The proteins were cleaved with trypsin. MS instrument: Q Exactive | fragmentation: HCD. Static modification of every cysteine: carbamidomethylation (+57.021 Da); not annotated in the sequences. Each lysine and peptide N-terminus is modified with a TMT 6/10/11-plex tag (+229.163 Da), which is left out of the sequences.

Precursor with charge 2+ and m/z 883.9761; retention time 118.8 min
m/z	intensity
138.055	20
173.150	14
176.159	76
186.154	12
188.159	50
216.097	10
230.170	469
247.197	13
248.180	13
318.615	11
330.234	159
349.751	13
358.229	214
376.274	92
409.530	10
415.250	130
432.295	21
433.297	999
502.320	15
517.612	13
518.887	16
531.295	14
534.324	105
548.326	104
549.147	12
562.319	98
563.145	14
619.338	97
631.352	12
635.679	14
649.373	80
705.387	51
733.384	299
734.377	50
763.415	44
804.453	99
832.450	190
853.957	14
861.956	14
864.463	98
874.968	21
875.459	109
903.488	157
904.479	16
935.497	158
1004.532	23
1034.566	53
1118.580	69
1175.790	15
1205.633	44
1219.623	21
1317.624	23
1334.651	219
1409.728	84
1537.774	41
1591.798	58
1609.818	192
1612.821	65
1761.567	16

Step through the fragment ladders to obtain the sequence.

Converting the precursor at m/z 883.9761 (2+) to neutral mass gives 1765.938 Da.

y ions: C-terminus first, starting mass water plus a proton (19.018):
y1 376.274: +357.256 = K(+229.16)
y2 433.297: +57.023 = G
y3 548.326: +115.029 = D
y4 649.373: +101.047 = T
y5 763.415: +114.042 = N
y6 864.463: +101.048 = T
y7 935.497: +71.034 = A
y8 1034.566: +99.069 = V
y10 1205.633: +171.067 = a gap that fits G + N (order open)
y12 1409.728: +204.095 = a gap that fits F + G (order open)
The whole peptide (MH+) lies 357.22 above the last y ion, matching Q with the terminal +229.16

Reading from the N-terminal end, the b series starts at a proton (1.007):
b1 358.229: +357.222 = Q with the terminal +229.16
b2 415.250: +57.021 = G
b3 562.319: +147.069 = F
b4 619.338: +57.019 = G
b5 733.384: +114.046 = N
b6 832.450: +99.066 = V
b7 903.488: +71.038 = A
b8 1004.532: +101.044 = T
b9 1118.580: +114.048 = N
b10 1219.623: +101.043 = T
b11 1334.651: +115.028 = D
From: last b ion; to: whole peptide (MH+ - H2O); difference: 414.28 = a gap that fits G + K(+229.16) (order open)

With a calculated mass of 1765.936 Da, QGFGNVATNTDGK is the matched peptide.

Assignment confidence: 99%
Marked peaks:
| m/z | ion |
|---|---|
| 376.27 | y1 +K |
| 433.30 | y2 +G |
| 548.33 | y3 +D |
| 649.37 | y4 +T |
| 763.42 | y5 +N |
| 864.46 | y6 +T |
| 935.50 | y7 +A |
| 1034.57 | y8 +V |
| 1205.63 | y10 +GN |
| 1409.73 | y12 +GF |
| 358.23 | b1 +Q |
| 415.25 | b2 +G |
| 562.32 | b3 +F |
| 619.34 | b4 +G |
| 733.38 | b5 +N |
| 832.45 | b6 +V |
| 903.49 | b7 +A |
| 1004.53 | b8 +T |
| 1118.58 | b9 +N |
| 1219.62 | b10 +T |
| 1334.65 | b11 +D |
| 531.30 | y3-NH3 |
| 1317.62 | b11-NH3 |
| 330.23 | a1 |
| 534.32 | a3 |
| 705.39 | a5 |
| 804.45 | a6 |
| 874.97 | prec-H2O^2 |
| 875.46 | prec-NH3^2 |
| 216.10 | int. TN |
| 230.17 | tag ion |